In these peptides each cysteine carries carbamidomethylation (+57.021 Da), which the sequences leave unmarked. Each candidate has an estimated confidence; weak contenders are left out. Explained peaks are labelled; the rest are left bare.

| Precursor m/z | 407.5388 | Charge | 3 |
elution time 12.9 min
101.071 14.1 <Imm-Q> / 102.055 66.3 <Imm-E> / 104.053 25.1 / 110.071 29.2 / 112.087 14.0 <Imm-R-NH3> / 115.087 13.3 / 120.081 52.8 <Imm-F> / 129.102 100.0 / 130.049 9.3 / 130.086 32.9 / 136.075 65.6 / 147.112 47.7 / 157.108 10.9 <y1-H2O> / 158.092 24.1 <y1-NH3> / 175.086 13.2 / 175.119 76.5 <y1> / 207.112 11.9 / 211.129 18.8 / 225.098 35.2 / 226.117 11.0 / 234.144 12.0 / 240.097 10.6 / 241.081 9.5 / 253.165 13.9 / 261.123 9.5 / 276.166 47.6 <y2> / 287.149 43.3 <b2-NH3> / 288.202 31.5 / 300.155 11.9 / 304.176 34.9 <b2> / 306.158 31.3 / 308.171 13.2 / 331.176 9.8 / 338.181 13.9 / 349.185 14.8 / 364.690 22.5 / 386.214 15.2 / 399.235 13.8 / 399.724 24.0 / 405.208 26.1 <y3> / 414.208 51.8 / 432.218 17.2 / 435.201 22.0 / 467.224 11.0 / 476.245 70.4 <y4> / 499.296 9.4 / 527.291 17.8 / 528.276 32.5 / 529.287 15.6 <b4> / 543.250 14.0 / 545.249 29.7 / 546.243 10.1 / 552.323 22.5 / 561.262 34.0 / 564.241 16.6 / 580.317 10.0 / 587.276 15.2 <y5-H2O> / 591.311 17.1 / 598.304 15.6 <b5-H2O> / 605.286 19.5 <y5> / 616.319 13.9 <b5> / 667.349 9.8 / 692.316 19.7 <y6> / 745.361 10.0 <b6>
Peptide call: FRPQSEAETR
Match confidence: 0.99
Other candidates: none close
Modifications: none
Elemental formula: C51H81N17O18
Calculated mass: 1219.5945 Da
Precursor error: +0.0 ppm
Intensity explained: 37%
Cleavages seen: 7 of 9
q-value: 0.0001
Neutral mass: 1219.595 Da

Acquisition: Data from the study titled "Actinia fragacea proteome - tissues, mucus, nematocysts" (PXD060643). In terms of species, the sample is from Actinia fragacea. Sample details: material: nematocysts; extract: SDT buffer protein extract, trypsin digest. Proteolysis: trypsin. Instrument: Q Exactive HF.